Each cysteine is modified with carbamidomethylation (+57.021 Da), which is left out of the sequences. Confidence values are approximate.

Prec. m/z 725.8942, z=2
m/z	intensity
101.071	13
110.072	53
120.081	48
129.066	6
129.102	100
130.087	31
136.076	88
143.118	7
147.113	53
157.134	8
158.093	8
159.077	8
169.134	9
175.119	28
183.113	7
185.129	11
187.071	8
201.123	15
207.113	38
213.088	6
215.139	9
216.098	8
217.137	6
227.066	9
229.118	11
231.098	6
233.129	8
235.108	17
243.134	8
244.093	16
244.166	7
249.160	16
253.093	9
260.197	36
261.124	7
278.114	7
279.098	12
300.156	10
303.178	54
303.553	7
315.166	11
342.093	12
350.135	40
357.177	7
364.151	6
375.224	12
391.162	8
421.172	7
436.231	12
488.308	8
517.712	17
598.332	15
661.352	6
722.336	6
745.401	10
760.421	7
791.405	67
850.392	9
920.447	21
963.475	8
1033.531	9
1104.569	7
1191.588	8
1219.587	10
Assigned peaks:
* 147.113 = y1 +K
* 260.197 = y2 +I
* 375.224 = y3 +D
* 488.308 = y4 +I
* 722.336 = b6
* 850.392 = b7 +Q
* 963.475 = b8 +I
* 1191.588 = b10 +ID
* 129.102 = y1-H2O
* 130.087 = y1-NH3
* 101.071 = imm Q
* 120.081 = imm F
Leading candidate: KTETFDQIIDIK (99%)
Modified residues: none; Monoisotopic mass: 1449.7715 Da; Explained intensity: 29%; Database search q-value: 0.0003; Protein match: Transcription-repair-coupling factor (mfd, Q99WA0); Location: 1047-1058; Taxon: Staphylococcus aureus; Stretches of unproven order: K1-D6

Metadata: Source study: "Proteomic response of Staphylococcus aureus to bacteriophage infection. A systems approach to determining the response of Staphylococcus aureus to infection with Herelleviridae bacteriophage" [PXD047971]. Species of origin: Staphylococcus aureus. Proteins were subjected to digestion with trypsin. Run on Q Exactive HF.